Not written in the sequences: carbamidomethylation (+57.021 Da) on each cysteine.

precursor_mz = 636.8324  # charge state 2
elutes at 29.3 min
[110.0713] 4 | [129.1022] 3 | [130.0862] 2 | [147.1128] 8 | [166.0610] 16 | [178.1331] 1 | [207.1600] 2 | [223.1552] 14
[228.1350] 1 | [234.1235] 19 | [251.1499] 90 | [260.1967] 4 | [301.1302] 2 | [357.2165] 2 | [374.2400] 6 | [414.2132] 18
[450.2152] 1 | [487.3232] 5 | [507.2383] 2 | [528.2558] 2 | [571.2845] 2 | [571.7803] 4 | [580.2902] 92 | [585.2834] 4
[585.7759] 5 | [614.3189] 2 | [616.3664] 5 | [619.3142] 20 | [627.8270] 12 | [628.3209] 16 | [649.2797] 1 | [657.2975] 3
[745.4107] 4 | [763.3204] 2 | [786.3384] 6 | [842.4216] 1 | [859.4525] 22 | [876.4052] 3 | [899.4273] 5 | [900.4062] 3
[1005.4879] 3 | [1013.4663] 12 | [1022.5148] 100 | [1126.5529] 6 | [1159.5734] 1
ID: LHYNEELNIK
Certainty: firm
Mods: none | Molecular formula: C57H89N15O18 | Theoretical neutral mass: 1271.6510 Da | Matched intensity: 85% | Bond coverage: 9 of 9 | Neutral mass: 1271.650 Da | Residues the ladder does not order: none
Ion assignments: y8 = 1022.51, y9^2 = 580.29, b2 = 251.15, y7 = 859.45, b3 = 414.21, parent-NH3^2 = 628.32, a2 = 223.16, b8 = 1013.47, parent-H2O^2 = 627.83, y1 = 147.11, b6 = 786.34, b9 = 1126.55, y3 = 374.24, y4 = 487.32, b7 = 899.43, y5 = 616.37, y2 = 260.20, y6 = 745.41, imm H = 110.07, y9-NH3^2 = 571.78, y1-H2O = 129.10, b5 = 657.30, y8-NH3 = 1005.49, y1-NH3 = 130.09, b8^2 = 507.24, internal HY = 301.13, b4 = 528.26, y9-H2O^2 = 571.28, y3-NH3 = 357.22, b7^2 = 450.22, internal LN = 228.14, y7-NH3 = 842.42, y9 = 1159.57

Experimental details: Sample conditions: run type: standard. The technique used to fragment the peptides was HCD. The sample consists of synthetic peptides.